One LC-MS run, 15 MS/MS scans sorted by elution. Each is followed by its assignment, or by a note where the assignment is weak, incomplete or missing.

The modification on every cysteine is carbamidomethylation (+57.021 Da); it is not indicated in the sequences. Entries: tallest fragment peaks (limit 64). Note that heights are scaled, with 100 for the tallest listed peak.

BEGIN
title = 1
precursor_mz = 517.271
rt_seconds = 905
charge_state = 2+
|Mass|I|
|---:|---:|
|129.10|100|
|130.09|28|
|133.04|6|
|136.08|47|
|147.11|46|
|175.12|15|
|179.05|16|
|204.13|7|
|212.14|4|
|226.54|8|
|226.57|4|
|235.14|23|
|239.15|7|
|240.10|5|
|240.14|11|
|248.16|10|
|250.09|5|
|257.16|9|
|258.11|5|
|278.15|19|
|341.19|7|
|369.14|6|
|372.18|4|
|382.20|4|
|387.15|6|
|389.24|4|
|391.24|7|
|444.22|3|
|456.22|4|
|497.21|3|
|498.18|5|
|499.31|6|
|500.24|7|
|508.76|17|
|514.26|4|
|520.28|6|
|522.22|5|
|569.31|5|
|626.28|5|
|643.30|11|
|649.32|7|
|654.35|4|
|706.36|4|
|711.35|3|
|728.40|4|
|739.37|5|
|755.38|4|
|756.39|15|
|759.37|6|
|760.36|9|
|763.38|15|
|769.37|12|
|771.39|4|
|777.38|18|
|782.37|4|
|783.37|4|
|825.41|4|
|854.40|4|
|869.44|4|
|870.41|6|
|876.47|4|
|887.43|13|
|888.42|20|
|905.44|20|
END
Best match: KQQEELMK
Reliability: very high, 99%
Mods: none
Theoretical neutral mass: 1032.5274 Da
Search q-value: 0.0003
From protein: Membrane protein insertase YidC (yidC, A0ABX5QRQ3)
Taxon: Fervidobacterium changbaicum
Specificity: one end was not made by the enzyme
Fragment annotation:
  129.10 y1-H2O
  147.11 y1
  130.09 y1-NH3
  888.42 y7-NH3
  905.44 y7
  278.15 y2
  777.38 y6
  508.76 parent-NH3 2+
  756.39 b6
  887.43 b7
  240.14 b2-NH3
  643.30 b5
  257.16 b2
  760.36 y6-NH3
  500.24 int QEEL
  649.32 y5
  391.24 y3
  239.15 b2-H2O
  759.37 y6-H2O
  870.41 b7-NH3
  369.14 int QEE-H2O
  387.15 int QEE
  520.28 y4
  258.11 int QE
  739.37 b6-NH3
  240.10 int QE-H2O
  626.28 b5-NH3
  372.18 int EEL
  728.40 a6
  514.26 b4
  444.22 b7 2+

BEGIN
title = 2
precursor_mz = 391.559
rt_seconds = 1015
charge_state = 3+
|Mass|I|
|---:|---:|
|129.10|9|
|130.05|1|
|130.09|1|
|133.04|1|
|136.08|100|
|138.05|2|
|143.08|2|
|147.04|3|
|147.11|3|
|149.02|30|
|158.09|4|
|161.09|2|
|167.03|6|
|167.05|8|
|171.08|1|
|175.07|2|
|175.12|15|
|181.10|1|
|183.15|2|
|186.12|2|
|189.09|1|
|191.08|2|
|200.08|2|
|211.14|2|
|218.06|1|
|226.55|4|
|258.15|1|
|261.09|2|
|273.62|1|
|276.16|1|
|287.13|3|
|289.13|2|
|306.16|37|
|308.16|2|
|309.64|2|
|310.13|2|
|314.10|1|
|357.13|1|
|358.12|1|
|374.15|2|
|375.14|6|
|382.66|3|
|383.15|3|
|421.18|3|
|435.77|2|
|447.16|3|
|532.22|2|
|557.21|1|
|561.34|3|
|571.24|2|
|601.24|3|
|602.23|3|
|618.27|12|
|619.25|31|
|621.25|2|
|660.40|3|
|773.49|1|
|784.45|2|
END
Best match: STNPLVTQGKK
Reliability: high, 90%
Mods: none
Theoretical neutral mass: 1171.6561 Da
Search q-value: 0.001
Specificity: one end was not made by the enzyme
Fragment annotation:
  129.10 y1-H2O
  660.40 y6
  147.11 y1
  561.34 y5
  435.77 y8 2+
  161.09 a2
  130.09 y1-NH3
  773.49 y7
  171.08 b2-H2O
  189.09 b2

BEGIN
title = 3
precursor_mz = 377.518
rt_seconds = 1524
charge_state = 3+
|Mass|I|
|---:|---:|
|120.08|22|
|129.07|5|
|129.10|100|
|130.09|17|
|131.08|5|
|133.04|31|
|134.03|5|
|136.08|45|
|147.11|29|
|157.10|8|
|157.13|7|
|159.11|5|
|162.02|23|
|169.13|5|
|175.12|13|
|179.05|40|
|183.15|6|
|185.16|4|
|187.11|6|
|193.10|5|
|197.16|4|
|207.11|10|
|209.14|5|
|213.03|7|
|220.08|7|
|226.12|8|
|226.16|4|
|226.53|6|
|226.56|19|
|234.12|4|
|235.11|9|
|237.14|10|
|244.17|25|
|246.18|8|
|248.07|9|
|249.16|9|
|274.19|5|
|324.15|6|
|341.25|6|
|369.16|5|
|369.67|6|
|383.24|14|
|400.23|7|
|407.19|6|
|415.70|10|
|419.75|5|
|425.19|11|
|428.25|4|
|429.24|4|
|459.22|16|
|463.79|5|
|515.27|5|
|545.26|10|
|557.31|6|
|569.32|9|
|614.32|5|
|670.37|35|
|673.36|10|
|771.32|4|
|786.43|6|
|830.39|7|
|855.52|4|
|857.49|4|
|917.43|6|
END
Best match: GGVSCTWHVK
Reliability: very high, 99%
Mods: only the fixed ones
Theoretical neutral mass: 1129.5339 Da
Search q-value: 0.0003
From protein: DUF861 domain-containing protein (CBS1_03055, A0ABX5QQT1)
Taxon: Fervidobacterium changbaicum
Specificity: one end was not made by the enzyme
Fragment annotation:
  129.10 y1-H2O
  670.37 y5
  133.04 C(cam) immonium
  147.11 y1
  130.09 y1-NH3
  459.22 y7 2+
  383.24 y3
  425.19 int TWH
  415.70 y6 2+
  569.32 y4
  246.18 y2
  830.39 y6
  917.43 y7
  407.19 y6-NH3 2+

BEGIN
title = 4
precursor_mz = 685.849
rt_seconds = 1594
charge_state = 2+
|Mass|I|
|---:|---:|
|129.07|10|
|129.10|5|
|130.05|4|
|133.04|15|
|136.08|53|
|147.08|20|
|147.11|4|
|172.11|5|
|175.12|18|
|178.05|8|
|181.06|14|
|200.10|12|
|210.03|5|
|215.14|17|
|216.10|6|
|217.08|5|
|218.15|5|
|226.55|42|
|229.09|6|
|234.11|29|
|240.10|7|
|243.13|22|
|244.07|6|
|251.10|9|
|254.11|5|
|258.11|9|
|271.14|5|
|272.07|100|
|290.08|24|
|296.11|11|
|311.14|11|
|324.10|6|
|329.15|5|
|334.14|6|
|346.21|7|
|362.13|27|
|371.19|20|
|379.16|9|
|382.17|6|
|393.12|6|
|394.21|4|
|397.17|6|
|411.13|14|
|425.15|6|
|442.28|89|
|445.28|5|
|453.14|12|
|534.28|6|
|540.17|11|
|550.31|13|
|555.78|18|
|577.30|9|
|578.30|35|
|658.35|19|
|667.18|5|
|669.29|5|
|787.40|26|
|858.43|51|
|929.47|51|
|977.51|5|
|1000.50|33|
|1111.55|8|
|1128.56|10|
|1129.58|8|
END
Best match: IEQAAAETDPAVR
Reliability: very high, 99%
Mods: none
Theoretical neutral mass: 1369.6838 Da
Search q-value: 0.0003
From protein: ABC transporter substrate-binding protein (CBS1_09695, A0ABX5QTY2)
Taxon: Fervidobacterium changbaicum
Specificity: one end was not made by the enzyme
Fragment annotation:
  442.28 y4
  929.47 y9
  858.43 y8
  1000.50 y10
  787.40 y7
  243.13 b2
  371.19 b3
  658.35 y6
  555.78 y11-H2O 2+
  175.12 y1
  215.14 a2
  311.14 int EQA-H2O
  1128.56 y11
  1111.55 y11-NH3
  271.14 int QAA
  329.15 int EQA

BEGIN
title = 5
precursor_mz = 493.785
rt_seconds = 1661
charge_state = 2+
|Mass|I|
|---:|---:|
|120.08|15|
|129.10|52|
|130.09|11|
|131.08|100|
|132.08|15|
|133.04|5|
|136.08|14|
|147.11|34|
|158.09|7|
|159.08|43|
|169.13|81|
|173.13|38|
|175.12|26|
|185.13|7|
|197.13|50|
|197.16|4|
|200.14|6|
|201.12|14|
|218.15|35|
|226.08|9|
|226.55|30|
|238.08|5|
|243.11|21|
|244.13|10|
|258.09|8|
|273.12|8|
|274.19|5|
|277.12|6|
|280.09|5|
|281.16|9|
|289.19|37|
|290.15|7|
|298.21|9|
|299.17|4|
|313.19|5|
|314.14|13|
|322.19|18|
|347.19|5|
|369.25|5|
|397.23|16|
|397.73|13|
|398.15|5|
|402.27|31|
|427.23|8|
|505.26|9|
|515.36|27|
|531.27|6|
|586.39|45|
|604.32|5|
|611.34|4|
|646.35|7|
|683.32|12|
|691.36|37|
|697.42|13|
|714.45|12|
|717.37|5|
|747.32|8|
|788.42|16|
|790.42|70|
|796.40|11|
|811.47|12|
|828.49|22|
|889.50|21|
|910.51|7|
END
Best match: SANQALLAAK
Reliability: very high, 99%
Mods: none
Theoretical neutral mass: 985.5556 Da
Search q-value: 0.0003
From protein: Probable transaldolase (fsa, A0ABX5QTA1)
Taxon: Fervidobacterium changbaicum
Specificity: one end was not made by the enzyme
Fragment annotation:
  131.08 a2
  129.10 y1-H2O
  586.39 y6
  159.08 b2
  289.19 y3
  218.15 y2
  147.11 y1
  402.27 y4
  515.36 y5
  828.49 y8
  201.12 y2-NH3
  697.42 y7-NH3
  314.14 int ANQ
  811.47 y8-NH3
  714.45 y7
  130.09 y1-NH3
  298.21 int ALL
  427.23 int NQAL
  273.12 b3
  200.14 y2-H2O
  369.25 int ALLA
  313.19 int QAL

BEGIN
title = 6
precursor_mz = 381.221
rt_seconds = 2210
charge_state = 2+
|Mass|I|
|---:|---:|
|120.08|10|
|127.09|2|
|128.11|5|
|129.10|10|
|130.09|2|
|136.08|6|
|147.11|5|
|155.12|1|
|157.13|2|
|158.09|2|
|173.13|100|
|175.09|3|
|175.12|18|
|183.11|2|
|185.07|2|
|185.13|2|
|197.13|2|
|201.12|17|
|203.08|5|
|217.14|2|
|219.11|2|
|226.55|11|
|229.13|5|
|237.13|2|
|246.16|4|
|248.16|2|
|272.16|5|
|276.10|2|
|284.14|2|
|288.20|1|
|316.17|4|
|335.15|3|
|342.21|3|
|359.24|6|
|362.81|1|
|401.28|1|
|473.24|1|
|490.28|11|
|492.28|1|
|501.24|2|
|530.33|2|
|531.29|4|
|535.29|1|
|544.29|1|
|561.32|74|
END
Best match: SIAMIAR
Reliability: very high, 98%
Mods: none
Theoretical neutral mass: 760.4265 Da
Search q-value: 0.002
From protein: NADP-binding protein (CBS1_07510, A0ABX5QTJ1)
Taxon: Fervidobacterium changbaicum
Specificity: one end was not made by the enzyme
Fragment annotation:
  173.13 a2
  561.32 y5
  175.12 y1
  201.12 b2
  490.28 y4
  359.24 y3
  203.08 int AM
  229.13 y2-NH3
  272.16 b3
  246.16 y2
  316.17 int IAM
  342.21 y3-NH3
  175.09 int AM-CO
  183.11 b2-H2O
  158.09 y1-NH3
  185.13 int IA
  157.13 int IA-CO
  544.29 y5-NH3

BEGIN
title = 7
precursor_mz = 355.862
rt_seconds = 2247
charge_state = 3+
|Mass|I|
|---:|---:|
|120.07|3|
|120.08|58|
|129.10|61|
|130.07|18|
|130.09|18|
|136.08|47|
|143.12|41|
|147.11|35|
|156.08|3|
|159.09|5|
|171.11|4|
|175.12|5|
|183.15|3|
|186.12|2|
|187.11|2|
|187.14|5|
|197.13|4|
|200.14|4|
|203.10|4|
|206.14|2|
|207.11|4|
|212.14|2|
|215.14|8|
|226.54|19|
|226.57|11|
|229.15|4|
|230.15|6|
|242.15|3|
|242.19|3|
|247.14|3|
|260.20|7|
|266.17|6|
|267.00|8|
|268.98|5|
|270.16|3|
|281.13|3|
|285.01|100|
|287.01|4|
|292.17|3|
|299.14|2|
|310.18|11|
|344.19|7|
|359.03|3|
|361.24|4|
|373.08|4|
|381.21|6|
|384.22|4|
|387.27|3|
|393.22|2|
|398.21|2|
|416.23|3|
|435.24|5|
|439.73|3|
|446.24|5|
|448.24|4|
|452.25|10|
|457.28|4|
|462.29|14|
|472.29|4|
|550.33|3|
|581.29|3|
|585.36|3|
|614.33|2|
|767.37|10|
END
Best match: GLKWEAAYK
Reliability: very high, 99%
Mods: none
Theoretical neutral mass: 1064.5655 Da
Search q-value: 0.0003
From protein: 4Fe-4S dicluster domain-containing protein (CBS1_01715, A0ABX5QUE9)
Taxon: Fervidobacterium changbaicum
Specificity: one end was not made by the enzyme
Fragment annotation:
  129.10 y1-H2O
  136.08 Y immonium
  143.12 a2
  147.11 y1
  130.09 y1-NH3
  310.18 y2
  767.37 y6
  452.25 y4
  381.21 y3
  159.09 W immonium
  448.24 y7 2+
  171.11 b2
  439.73 y7-NH3 2+
  292.17 y2-H2O
  581.29 y5
  614.33 b5

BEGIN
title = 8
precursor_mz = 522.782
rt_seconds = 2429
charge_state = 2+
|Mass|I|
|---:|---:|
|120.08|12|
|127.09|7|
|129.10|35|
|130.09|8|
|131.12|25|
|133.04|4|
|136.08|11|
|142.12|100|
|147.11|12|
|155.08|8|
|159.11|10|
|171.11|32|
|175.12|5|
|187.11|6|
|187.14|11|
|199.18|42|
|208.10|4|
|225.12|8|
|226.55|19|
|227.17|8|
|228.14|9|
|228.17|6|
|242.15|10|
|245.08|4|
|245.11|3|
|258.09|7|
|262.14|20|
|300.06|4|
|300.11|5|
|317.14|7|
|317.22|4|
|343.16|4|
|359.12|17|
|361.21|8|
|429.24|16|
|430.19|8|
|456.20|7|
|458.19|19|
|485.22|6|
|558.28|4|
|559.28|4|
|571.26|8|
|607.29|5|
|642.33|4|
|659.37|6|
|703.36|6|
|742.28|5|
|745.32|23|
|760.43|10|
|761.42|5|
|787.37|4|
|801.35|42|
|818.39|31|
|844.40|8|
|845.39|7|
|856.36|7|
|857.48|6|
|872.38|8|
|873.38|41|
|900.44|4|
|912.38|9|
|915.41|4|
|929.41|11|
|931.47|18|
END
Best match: ILDENVVKD
Reliability: moderate, 80%
Fragment annotation:
  199.18 a2
  818.39 y7
  262.14 y2
  458.19 int DENV
  931.47 y8
  359.12 int DEN
  227.17 b2
  361.21 y3
  703.36 y6
  343.16 int ENV
  245.11 y2-NH3

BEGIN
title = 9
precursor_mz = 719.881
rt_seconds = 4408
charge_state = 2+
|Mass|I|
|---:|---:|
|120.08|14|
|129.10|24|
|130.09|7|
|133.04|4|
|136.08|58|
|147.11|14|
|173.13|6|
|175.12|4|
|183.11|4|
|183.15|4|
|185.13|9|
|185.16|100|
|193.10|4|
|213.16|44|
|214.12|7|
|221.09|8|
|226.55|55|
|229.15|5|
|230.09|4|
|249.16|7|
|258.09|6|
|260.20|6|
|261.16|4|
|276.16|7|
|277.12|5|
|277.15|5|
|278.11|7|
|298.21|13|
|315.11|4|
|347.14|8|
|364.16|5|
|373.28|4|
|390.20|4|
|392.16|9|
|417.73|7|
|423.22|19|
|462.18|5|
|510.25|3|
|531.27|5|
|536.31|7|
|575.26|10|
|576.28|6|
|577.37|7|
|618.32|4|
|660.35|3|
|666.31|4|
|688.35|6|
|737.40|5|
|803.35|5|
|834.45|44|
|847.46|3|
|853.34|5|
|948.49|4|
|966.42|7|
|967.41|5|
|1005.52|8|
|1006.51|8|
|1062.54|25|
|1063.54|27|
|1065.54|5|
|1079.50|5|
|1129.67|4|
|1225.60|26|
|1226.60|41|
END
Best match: VIYGGNPCGFLIK isolated at M+1
Reliability: very high, 99%
Mods: only the fixed ones
Theoretical neutral mass: 1436.7486 Da
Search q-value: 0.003
From protein: UPF0173 metal-dependent hydrolase CBS1_01450 (CBS1_01450, A0ABX5QQ28)
Taxon: Fervidobacterium changbaicum
Fragment annotation:
  185.16 a2
  136.08 Y immonium
  213.16 b2
  834.45 y7
  1226.60 y11 isotope
  1063.54 y10 isotope
  1225.60 y11
  1062.54 y10
  129.10 y1-H2O
  120.08 F immonium
  147.11 y1
  575.26 int PCGFL
  392.16 int YGGN
  1006.51 y9 isotope
  221.09 int YG
  1005.52 y9
  130.09 y1-NH3
  278.11 int YGG
  417.73 y7 2+
  577.37 y5
  249.16 int IY-CO
  260.20 y2
  688.35 int PCGFLI
  258.09 int PC
  462.18 int PCGF
  737.40 y6
  277.15 int IY
  948.49 y8
  373.28 y3
  133.04 C(cam) immonium
  261.16 int FL
  315.11 int PCG
  193.10 int YG-CO
  230.09 int PC-CO

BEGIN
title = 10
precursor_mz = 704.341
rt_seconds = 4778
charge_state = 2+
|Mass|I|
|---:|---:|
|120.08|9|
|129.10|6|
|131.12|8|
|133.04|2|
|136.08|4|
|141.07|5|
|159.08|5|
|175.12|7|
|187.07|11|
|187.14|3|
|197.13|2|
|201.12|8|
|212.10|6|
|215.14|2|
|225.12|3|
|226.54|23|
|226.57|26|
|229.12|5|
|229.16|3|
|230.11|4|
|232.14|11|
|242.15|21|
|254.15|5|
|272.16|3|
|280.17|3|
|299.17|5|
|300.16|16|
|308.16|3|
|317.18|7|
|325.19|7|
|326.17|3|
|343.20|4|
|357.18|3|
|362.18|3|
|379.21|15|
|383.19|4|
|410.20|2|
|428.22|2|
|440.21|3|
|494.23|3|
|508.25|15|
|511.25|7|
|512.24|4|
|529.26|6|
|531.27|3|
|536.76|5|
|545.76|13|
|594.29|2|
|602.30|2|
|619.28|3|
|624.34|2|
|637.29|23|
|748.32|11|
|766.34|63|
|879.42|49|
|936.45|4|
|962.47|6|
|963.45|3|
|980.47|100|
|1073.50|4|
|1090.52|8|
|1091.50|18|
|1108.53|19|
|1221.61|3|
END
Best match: ADLQTIEEEFGR
Reliability: very high, 99%
Mods: none
Theoretical neutral mass: 1406.6678 Da
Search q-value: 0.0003
From protein: Ornithine carbamoyltransferase (argF, A0ABX5QQI8)
Taxon: Fervidobacterium changbaicum
Specificity: one end was not made by the enzyme
Fragment annotation:
  980.47 y8
  766.34 y6
  879.42 y7
  637.29 y5
  242.15 int LQ
  1108.53 y9
  1091.50 y9-NH3
  300.16 b3
  379.21 y3
  508.25 y4
  545.76 y9-H2O 2+
  232.14 y2
  187.07 b2
  748.32 y6-H2O
  120.08 F immonium
  1090.52 y9-H2O
  201.12 int DL-CO
  175.12 y1
  325.19 int LQT-H2O
  511.25 b5-H2O
  529.26 b5
  212.10 int QT-H2O
  159.08 a2
  229.12 int DL
  230.11 int QT
  343.20 int LQT
  512.24 b5-NH3
  440.21 y7 2+
  272.16 a3
  619.28 y5-H2O
  357.18 int DLQ
  1221.61 y10
  187.14 int TI-CO
  362.18 y3-NH3
  215.14 int TI
  428.22 b4
  410.20 b4-H2O
  197.13 int TI-H2O
  624.34 b6-H2O

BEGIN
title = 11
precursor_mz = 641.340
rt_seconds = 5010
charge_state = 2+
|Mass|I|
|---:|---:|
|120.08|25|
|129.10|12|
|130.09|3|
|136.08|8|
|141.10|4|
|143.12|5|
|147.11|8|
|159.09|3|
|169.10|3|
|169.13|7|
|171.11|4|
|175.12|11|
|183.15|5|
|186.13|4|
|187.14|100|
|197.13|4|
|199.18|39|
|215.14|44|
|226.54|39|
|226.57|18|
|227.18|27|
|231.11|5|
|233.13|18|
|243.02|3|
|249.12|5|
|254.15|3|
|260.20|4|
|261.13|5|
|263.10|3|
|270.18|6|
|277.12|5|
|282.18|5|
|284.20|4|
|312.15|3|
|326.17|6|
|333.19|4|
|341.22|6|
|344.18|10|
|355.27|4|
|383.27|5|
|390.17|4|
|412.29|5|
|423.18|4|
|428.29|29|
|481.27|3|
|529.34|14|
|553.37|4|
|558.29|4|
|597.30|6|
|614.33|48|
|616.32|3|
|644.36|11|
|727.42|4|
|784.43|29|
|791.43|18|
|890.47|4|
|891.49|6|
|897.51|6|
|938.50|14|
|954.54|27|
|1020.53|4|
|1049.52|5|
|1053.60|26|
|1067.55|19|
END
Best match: TLEFFDTPALK
Reliability: very high, 99%
Mods: none
Theoretical neutral mass: 1280.6653 Da
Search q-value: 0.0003
From protein: Redox-regulated ATPase YchF (CBS1_03825, A0ABX5QR88)
Taxon: Fervidobacterium changbaicum
Specificity: one end was not made by the enzyme
Fragment annotation:
  187.14 a2
  215.14 b2
  428.29 y4
  120.08 F immonium
  1067.55 y9
  791.43 y7
  529.34 y5
  938.50 y8
  129.10 y1-H2O
  644.36 y6
  344.18 b3
  147.11 y1
  326.17 b3-H2O
  277.12 int EF
  282.18 int PAL
  1049.52 y9-H2O
  249.12 int EF-CO
  197.13 b2-H2O
  260.20 y2
  141.10 int PA-CO
  263.10 int FD
  169.10 int PA
  130.09 y1-NH3

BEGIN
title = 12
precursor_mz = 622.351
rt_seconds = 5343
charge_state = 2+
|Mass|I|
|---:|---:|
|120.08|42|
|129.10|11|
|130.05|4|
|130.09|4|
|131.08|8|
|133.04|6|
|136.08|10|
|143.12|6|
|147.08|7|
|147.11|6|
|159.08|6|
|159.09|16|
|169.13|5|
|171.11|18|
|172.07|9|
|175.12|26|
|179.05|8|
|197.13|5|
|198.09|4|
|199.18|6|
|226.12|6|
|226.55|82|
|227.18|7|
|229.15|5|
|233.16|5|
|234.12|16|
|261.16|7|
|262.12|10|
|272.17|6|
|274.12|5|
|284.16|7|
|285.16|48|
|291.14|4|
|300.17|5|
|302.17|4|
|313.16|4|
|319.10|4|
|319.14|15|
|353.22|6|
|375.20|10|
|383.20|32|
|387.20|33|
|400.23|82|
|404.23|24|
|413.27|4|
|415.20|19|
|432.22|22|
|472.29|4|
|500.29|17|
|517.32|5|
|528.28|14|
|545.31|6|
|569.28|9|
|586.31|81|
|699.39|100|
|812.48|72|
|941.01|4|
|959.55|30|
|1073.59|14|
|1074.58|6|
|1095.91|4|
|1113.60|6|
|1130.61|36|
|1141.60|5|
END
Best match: IGNFLLWPQR
Reliability: very high, 99%
Mods: none
Theoretical neutral mass: 1242.6873 Da
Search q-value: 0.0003
From protein: Glutamate dehydrogenase (CBS1_04315, A0ABX5QRC7)
Taxon: Fervidobacterium changbaicum
Specificity: one end was not made by the enzyme
Fragment annotation:
  699.39 y5
  400.23 y3
  586.31 y4
  812.48 y6
  285.16 b3
  120.08 F immonium
  1130.61 y9
  383.20 y3-NH3
  959.55 y7
  175.12 y1
  404.23 a4
  432.22 b4
  415.20 b4-NH3
  171.11 b2
  234.12 int NF-CO
  159.09 W immonium
  319.14 int GNF
  528.28 b5-NH3
  1073.59 y8
  262.12 int NF
  375.20 int NFL
  569.28 y4-NH3
  172.07 int GN
  261.16 int FL
  227.18 int LL
  545.31 b5
  143.12 a2
  199.18 int LL-CO
  226.12 int PQ
  272.17 int LW-CO
  233.16 int FL-CO
  300.17 int LW
  517.32 a5

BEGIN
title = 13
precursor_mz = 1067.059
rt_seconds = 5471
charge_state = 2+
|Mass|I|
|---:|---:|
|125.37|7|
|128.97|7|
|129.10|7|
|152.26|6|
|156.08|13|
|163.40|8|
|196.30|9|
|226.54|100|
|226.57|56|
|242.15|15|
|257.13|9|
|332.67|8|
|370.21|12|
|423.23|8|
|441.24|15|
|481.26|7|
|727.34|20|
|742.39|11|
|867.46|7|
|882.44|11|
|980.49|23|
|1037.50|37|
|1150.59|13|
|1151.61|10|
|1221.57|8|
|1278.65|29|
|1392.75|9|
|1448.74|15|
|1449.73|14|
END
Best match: AIGAGLAMGIGAIGPGVGEGSIGAH
Reliability: high, 90%
Mods: none
Theoretical neutral mass: 2132.1048 Da
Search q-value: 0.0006
From protein: ATP synthase subunit c (atpE, A0ABX5QTZ1)
Taxon: Fervidobacterium changbaicum
Specificity: one end was not made by the enzyme
Fragment annotation:
  1037.50 y12
  1278.65 y15
  980.49 y11
  727.34 y8
  1448.74 y17
  242.15 b3
  1150.59 y13
  156.08 y1
  370.21 b5
  742.39 b9

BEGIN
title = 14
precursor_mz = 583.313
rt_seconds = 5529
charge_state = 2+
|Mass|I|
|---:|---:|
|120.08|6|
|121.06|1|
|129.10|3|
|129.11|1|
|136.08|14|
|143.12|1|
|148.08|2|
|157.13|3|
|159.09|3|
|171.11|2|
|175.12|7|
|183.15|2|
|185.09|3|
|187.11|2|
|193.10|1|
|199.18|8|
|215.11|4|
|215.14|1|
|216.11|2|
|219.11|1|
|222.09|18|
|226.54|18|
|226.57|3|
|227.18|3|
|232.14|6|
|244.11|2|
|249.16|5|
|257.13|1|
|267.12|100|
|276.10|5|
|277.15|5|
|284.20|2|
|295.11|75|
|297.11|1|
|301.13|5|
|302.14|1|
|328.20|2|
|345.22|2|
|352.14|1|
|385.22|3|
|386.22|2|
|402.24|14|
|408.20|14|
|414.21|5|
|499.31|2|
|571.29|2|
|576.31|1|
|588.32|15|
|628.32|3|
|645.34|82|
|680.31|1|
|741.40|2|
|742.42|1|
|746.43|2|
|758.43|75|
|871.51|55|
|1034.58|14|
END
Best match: MYILGWGIGR
Reliability: very high, 99%
Mods: none
Theoretical neutral mass: 1164.6114 Da
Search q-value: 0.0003
From protein: ABC transporter substrate-binding protein (CBS1_04840, A0ABX5QRL8)
Taxon: Fervidobacterium changbaicum
Specificity: one end was not made by the enzyme
Fragment annotation:
  267.12 a2
  645.34 y6
  758.43 y7
  295.11 b2
  871.51 y8
  588.32 y5
  1034.58 y9
  408.20 b3
  136.08 Y immonium
  402.24 y4
  199.18 int IL-CO
  175.12 y1
  232.14 y2
  249.16 int YI-CO
  277.15 int YI
  301.13 int GWG
  414.21 int LGWG
  215.11 y2-NH3
  385.22 y4-NH3
  628.32 y6-NH3
  227.18 int IL
  159.09 W immonium
  741.40 y7-NH3
  345.22 y3
  284.20 int ILG
  216.11 int GW-CO
  571.29 y5-NH3
  244.11 int GW
  171.11 int LG
  328.20 y3-NH3
  143.12 int LG-CO
  129.11 R immonium

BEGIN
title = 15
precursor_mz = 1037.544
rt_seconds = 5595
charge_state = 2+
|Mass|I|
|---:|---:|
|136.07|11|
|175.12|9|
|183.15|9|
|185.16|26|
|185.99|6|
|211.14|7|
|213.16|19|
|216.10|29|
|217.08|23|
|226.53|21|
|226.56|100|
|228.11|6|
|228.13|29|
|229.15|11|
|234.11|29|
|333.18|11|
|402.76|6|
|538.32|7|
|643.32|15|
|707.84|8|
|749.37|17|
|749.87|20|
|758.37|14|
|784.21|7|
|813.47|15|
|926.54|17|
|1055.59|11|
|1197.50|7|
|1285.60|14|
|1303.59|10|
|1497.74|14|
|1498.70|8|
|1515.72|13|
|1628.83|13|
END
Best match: IVETLKELEDDETLIVQS
Reliability: very high, 99%
Mods: none
Theoretical neutral mass: 2073.0729 Da
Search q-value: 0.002
From protein: Urocanate hydratase (hutU, A0ABX5QSJ1)
Taxon: Fervidobacterium changbaicum
Specificity: one end was not made by the enzyme
Fragment annotation:
  228.13 int VQ
  234.11 y2
  216.10 y2-H2O
  185.16 a2
  217.08 y2-NH3
  749.87 b13-NH3 2+
  213.16 b2
  926.54 b8
  749.37 b13-H2O 2+
  643.32 b11 2+
  813.47 b7
  758.37 b13 2+
  1497.74 b13-H2O
  1515.72 b13
  1628.83 b14
  333.18 y3
  1055.59 b9
  707.84 b12 2+
  1498.70 b13-NH3
  538.32 b5-H2O

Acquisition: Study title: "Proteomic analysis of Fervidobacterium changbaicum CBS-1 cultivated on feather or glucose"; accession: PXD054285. The sample was obtained from Fervidobacterium changbaicum. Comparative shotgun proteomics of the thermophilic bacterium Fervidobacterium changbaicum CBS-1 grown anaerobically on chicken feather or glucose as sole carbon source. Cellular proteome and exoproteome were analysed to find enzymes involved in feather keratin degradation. Conditions of this sample: strain: CBS-1; genome: CP026721. Peptides were produced with trypsin as the protease. Instrument | Orbitrap Exploris 480.